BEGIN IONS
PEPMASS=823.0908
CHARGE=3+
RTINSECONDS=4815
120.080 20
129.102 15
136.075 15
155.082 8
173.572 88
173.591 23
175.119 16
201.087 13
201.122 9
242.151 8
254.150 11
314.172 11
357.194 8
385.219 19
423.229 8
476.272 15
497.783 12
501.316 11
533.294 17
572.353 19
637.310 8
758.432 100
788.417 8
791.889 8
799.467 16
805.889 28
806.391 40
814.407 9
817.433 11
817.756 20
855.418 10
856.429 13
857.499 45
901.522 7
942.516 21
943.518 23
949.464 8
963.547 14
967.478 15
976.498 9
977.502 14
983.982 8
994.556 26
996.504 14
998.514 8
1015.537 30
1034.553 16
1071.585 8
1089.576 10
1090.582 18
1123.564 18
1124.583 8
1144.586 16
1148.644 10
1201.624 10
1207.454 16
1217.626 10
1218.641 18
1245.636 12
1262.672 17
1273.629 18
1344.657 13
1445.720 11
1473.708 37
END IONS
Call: RLDLSTLTDEEAEHVWAVVQR (99%)
Modifications: none
Molecular formula: C107H171N31O36
Precursor mass error: +0.1 ppm
From protein: Melanophilin (Mlph, Q91V27)
Location: 4-24
Taxon: Mus musculus
Observed mass: 2466.251 Da
Annotated peaks: 175.12 y1, 501.32 y4, 572.35 y5, 758.43 y6, 857.50 y7, 994.56 y8, 497.78 y8^2+, 385.22 b3, 799.47 b7, 1015.54 b9, 1144.59 b10, 1273.63 b11, 637.31 b11^2+, 1344.66 b12, 1473.71 b13, 805.89 b14^2+, 855.42 b15^2+, 983.98 b17^2+, 998.51 b9-17, 1245.64 a11, 1445.72 a13, 201.09 int(EA), 201.12 int(LS), 357.19 int(VWA), 806.39 b14^2+ M+1

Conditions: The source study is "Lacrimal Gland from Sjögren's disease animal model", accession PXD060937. The biological source of the sample is Mus musculus. Experimental condition: material: lacrimal gland; strain: BALB/c; health: healthy control; time: 38 weeks of age; extract: urea lysate, S-Trap tryptic digest. Proteolysis was carried out with trypsin. Fragmentation: HCD; instrument: Orbitrap Fusion ETD.